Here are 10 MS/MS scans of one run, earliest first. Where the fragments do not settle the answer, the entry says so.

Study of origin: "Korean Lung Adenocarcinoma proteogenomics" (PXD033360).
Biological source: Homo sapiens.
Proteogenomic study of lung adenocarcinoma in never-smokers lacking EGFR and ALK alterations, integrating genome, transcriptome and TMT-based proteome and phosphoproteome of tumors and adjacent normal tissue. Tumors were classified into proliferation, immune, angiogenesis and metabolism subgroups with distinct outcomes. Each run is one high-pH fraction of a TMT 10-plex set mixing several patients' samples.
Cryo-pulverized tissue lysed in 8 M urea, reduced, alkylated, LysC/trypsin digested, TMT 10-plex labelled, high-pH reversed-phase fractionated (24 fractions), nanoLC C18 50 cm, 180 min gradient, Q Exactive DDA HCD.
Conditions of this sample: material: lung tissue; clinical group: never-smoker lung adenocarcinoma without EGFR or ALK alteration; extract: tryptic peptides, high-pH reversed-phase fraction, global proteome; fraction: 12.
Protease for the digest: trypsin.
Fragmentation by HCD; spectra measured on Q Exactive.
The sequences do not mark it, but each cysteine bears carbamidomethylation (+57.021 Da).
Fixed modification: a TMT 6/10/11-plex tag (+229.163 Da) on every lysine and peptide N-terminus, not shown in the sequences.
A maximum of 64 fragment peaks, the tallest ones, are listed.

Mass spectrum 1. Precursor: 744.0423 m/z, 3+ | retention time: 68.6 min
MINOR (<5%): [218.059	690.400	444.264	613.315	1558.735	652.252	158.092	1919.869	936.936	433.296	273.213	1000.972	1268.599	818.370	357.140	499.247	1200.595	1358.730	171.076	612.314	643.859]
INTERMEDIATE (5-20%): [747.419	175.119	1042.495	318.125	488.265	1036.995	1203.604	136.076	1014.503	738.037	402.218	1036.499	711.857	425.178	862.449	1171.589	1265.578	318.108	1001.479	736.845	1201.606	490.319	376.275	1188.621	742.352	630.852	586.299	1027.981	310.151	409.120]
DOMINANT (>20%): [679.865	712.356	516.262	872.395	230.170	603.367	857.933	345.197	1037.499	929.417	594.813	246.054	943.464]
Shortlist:
- DGNPGSDGLP[Oxidation]GRDGSP[Oxidation]GGK: leaning, 70%
Fragment ions: 376.275 = y1+, 433.296 = y2+, 490.319 = y3+, 603.367 = y4+, 690.400 = y5+, 747.419 = y6+, 862.449 = y7+, 1188.621 = y10+, 594.813 = y10++, 1358.730 = y12+, 679.865 = y12++, 857.933 = y16++, 943.464 = y18++, 345.197 = b1+, 402.218 = b2+, 516.262 = b3+, 613.315 = b4+, 872.395 = b7+, 929.417 = b8+, 1042.495 = b9+, 742.352 = b13++, 1171.589 = y10-NH3+, 586.299 = y10-NH3++, 488.265 = a3+, 1014.503 = a9+, 738.037 = p-H2O+++, 171.076 = internal P[Oxidation]G, 357.140 = internal PGSD, 230.170 = intact tag

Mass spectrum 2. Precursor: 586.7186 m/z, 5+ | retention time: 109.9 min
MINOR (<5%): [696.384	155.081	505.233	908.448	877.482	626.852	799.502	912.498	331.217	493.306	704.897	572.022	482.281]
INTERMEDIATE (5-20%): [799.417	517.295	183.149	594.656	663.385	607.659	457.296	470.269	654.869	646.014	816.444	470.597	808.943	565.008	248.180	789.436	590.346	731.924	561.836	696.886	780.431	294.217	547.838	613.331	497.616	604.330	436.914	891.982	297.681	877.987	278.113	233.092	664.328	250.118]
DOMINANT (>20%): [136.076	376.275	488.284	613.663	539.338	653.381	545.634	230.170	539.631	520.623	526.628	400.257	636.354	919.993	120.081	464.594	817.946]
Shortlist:
- KPDVSHGEM[Oxidation]VSGFGPIYNYK with an M+1 precursor: fairly confident, 85%
- KPDVSHGEMVSGFGP[Oxidation]IYNYK with an M+1 precursor: doubtful, 10%
Localization is not certain.
Explained intensity: 44% | Protein match: C4b-binding protein alpha chain (C4BPA, P04003) | Location: 241-260 | Species: Homo sapiens
Fragment ions (top candidate): 376.275 = y1+, 539.338 = y2+, 653.381 = y3+, 816.444 = y4+, 294.217 = b1++, 799.502 = b3+, 400.257 = b3++, 493.306 = b5++, 561.836 = b6++, 590.346 = b7++, 654.869 = b8++, 436.914 = b8+++, 636.354 = y3-NH3+, 799.417 = y4-NH3+, 912.498 = y5-NH3+, 120.081 = imm(F), 136.076 = imm(Y), 230.170 = intact tag

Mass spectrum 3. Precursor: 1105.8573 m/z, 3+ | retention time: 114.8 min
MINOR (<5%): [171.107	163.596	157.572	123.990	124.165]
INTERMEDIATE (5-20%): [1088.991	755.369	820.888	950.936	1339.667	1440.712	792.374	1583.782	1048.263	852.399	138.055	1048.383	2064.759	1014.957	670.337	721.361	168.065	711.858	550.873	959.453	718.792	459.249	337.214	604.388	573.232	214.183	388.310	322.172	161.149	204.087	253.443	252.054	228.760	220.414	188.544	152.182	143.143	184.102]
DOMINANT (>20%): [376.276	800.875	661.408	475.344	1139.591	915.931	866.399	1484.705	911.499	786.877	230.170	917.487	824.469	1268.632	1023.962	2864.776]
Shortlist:
- SVTREDTGTYTCMVSEEGGNSYGEVK with an M+1 precursor: confident, 99%
Explained intensity: 73% | Protein match: Junctional adhesion molecule A (F11R, Q9Y624) | Location: 98-123 | Species: Homo sapiens
Fragment ions: 376.276 = y1+, 475.344 = y2+, 604.388 = y3+, 661.408 = y4+, 824.469 = y5+, 911.499 = y6+, 1139.591 = y9+, 1268.632 = y10+, 1484.705 = y12+, 1583.782 = y13+, 337.214 = b4++, 917.487 = b6+, 459.249 = b6++, 1339.667 = b10+, 670.337 = b10++, 1440.712 = b11+, 800.875 = b12++, 866.399 = b13++, 915.931 = b14++, 959.453 = b15++, 1023.962 = b16++, 711.858 = b11-H2O++, 792.374 = b12-NH3++, 950.936 = b15-NH3++, 1014.957 = b16-H2O++, 230.170 = intact tag

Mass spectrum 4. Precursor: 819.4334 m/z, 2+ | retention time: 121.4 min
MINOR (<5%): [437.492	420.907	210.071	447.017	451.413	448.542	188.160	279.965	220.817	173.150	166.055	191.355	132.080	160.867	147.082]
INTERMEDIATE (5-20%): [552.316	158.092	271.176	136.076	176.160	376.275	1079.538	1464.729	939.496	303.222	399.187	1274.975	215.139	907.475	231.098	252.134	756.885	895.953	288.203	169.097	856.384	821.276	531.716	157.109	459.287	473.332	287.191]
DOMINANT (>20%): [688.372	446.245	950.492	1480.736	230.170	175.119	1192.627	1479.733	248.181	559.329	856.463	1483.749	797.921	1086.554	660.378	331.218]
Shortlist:
- TDLEPATEYTLR: confident, 99%
Precursor mass error: +0.7 ppm | Explained intensity: 66% | Protein match: Tenascin (TNC, P24821) | Location: 1855-1866 | Species: Homo sapiens
Fragment ions: 175.119 = y1+, 288.203 = y2+, 552.316 = y4+, 950.492 = y8+, 1079.538 = y9+, 1192.627 = y10+, 331.218 = b1+, 446.245 = b2+, 559.329 = b3+, 688.372 = b4+, 856.463 = b6+, 1086.554 = b8+, 157.109 = y1-H2O+, 158.092 = y1-NH3+, 271.176 = y2-NH3+, 939.496 = b7-H2O+, 303.222 = a1+, 660.378 = a4+, 169.097 = internal PA, 215.139 = internal TL, 231.098 = internal TE, 399.187 = internal EPAT, 136.076 = imm(Y), 230.170 = intact tag

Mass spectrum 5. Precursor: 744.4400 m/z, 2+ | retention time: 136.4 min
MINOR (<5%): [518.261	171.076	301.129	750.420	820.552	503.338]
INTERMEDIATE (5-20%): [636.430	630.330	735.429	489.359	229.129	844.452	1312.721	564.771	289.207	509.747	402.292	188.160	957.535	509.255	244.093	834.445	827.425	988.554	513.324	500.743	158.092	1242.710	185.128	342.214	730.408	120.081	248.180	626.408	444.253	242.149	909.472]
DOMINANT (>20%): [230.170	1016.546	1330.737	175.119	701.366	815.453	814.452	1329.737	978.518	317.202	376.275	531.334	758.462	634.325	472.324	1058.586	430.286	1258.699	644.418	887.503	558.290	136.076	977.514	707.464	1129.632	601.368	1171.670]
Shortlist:
- SLTLNEEILAR: fairly confident, 90%
Precursor mass error: +6.5 ppm | Explained intensity: 51% | Protein match: Calpain-2 catalytic subunit (CAPN2, P17655) | Location: 113-123 | Species: Homo sapiens
Fragment ions: 175.119 = y1+, 472.324 = y4+, 601.368 = y5+, 730.408 = y6+, 844.452 = y7+, 957.535 = y8+, 1058.586 = y9+, 1171.670 = y10+, 317.202 = b1+, 430.286 = b2+, 531.334 = b3+, 644.418 = b4+, 758.462 = b5+, 887.503 = b6+, 1016.546 = b7+, 1129.632 = b8+, 1242.710 = b9+, 158.092 = y1-NH3+, 229.129 = y2-NH3+, 342.214 = y3-NH3+, 827.425 = y7-NH3+, 513.324 = b3-H2O+, 626.408 = b4-H2O+, 289.207 = a1+, 402.292 = a2+, 503.338 = a3+, 988.554 = a7+, 735.429 = p-H2O++, 185.128 = internal LA, 244.093 = internal NE, 230.170 = intact tag

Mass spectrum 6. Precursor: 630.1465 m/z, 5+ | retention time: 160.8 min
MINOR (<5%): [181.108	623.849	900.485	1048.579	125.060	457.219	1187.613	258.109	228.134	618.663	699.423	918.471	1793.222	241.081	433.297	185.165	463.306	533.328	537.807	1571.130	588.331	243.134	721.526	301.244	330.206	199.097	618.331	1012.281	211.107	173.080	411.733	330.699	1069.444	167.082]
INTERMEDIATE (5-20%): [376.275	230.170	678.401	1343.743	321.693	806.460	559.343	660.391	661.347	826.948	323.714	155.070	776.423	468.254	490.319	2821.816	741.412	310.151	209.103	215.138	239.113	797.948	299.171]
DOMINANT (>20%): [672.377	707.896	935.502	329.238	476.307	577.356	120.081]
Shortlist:
- VFTTQELVQAFTHAPATLEADRGGK with an M+1 precursor: confident, 99%
Explained intensity: 79% | Protein match: Activator of 90 kDa heat shock protein ATPase homolog 1 (AHSA1, O95433) | Location: 225-249 | Species: Homo sapiens
Fragment ions: 376.275 = y1+, 433.297 = y2+, 490.319 = y3+, 323.714 = y4++, 537.807 = y8++, 588.331 = y9++, 623.849 = y10++, 1343.743 = y11+, 672.377 = y11++, 707.896 = y12++, 776.423 = y13++, 826.948 = y14++, 900.485 = y15++, 329.238 = b1+, 476.307 = b2+, 577.356 = b3+, 678.401 = b4+, 806.460 = b5+, 935.502 = b6+, 1048.579 = b7+, 559.343 = b3-H2O+, 660.391 = b4-H2O+, 918.471 = b6-NH3+, 301.244 = a1+, 181.108 = internal HA-CO, 209.103 = internal HA, 215.138 = internal TL, 228.134 = internal VQ, 239.113 = internal TH, 243.134 = internal EL, 258.109 = internal QE, 299.171 = internal VQA, 310.151 = internal THA, 457.219 = internal AFTH, 120.081 = imm(F), 230.170 = intact tag

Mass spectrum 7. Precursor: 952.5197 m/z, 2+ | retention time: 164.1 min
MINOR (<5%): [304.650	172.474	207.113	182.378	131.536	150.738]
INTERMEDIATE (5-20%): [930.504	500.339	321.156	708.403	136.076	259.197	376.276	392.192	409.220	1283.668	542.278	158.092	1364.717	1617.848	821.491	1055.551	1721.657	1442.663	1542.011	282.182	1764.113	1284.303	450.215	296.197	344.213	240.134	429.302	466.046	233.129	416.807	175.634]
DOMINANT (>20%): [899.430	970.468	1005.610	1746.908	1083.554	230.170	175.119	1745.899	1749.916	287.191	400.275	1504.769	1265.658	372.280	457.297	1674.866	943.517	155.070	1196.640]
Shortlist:
- GLGTD[Dehydrated]EDAIISVLAYR: doubtful, 35%
- GLGTDED[Dehydrated]AIISVLAYR: doubtful, 35%
- GLGT[Dehydrated]DEDAIISVLAYR: doubtful, 10%
- GLGTDE[Dehydrated]DAIISVLAYR: doubtful, 10%
Localization is not certain.
Protein match: Annexin A4 (ANXA4, P09525) | Location: 29-44 | Species: Homo sapiens
Fragment ions (top candidate): 175.119 = y1+, 409.220 = y3+, 708.403 = y6+, 821.491 = y7+, 1005.610 = y9+, 1504.769 = y14+, 1617.848 = y15+, 287.191 = b1+, 400.275 = b2+, 457.297 = b3+, 899.430 = b7+, 970.468 = b8+, 1083.554 = b9+, 1196.640 = b10+, 1283.668 = b11+, 158.092 = y1-NH3+, 321.156 = y2-NH3+, 392.192 = y3-NH3+, 1265.658 = b11-H2O+, 1364.717 = b12-H2O+, 259.197 = a1+, 372.280 = a2+, 429.302 = a3+, 1055.551 = a9+, 943.517 = p-H2O++, 136.076 = imm(Y), 230.170 = intact tag

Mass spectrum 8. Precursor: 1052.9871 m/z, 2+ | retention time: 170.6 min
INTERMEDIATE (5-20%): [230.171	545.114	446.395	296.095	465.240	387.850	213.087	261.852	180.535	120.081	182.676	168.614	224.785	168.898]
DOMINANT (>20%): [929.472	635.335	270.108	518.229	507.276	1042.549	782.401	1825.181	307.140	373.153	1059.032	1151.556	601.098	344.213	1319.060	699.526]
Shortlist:
- NYQFFIGENMNPDGMV: fairly confident, 90%
Precursor mass error: -0.0 ppm | Explained intensity: 57% | Protein match: Translationally-controlled tumor protein (TPT1, P13693) | Location: 131-146 | Species: Homo sapiens
Fragment ions: 518.229 = y5+, 344.213 = b1+, 507.276 = b2+, 635.335 = b3+, 782.401 = b4+, 929.472 = b5+, 1042.549 = b6+, 213.087 = internal PD, 270.108 = internal PDG, 120.081 = imm(F), 230.171 = intact tag

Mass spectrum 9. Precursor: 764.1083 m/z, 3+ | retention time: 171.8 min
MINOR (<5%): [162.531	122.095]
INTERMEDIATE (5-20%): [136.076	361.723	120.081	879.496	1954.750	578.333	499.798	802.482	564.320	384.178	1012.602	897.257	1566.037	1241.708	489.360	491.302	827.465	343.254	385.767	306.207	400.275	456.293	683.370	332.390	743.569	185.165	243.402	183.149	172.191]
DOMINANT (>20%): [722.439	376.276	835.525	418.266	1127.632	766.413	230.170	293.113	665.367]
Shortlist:
- LGPPQIYELVALTSSDK with an M+1 precursor: confident, 99%
Explained intensity: 64% | Protein match: Rho guanine nucleotide exchange factor 11 (ARHGEF11, O15085) | Location: 1051-1067 | Species: Homo sapiens
Fragment ions: 376.276 = y1+, 491.302 = y2+, 578.333 = y3+, 665.367 = y4+, 766.413 = y5+, 879.496 = y6+, 343.254 = b1+, 400.275 = b2+, 722.439 = b5+, 835.525 = b6+, 1127.632 = b8+, 293.113 = internal YE, 136.076 = imm(Y), 230.170 = intact tag

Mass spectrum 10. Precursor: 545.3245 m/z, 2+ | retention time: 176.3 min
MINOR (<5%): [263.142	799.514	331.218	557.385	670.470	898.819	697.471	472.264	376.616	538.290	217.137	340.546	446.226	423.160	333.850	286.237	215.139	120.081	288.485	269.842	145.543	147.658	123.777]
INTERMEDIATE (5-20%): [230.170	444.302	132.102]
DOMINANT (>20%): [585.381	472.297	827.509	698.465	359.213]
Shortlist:
- EILLEMI: confident, 99%
Precursor mass error: -0.9 ppm | Explained intensity: 90% | Protein match: BAG family molecular chaperone regulator 2 (BAG2, O95816) | Location: 54-60 | Species: Homo sapiens
Fragment ions: 132.102 = y1+, 263.142 = y2+, 359.213 = b1+, 472.297 = b2+, 585.381 = b3+, 698.465 = b4+, 827.509 = b5+, 331.218 = a1+, 444.302 = a2+, 557.385 = a3+, 670.470 = a4+, 799.514 = a5+, 230.170 = intact tag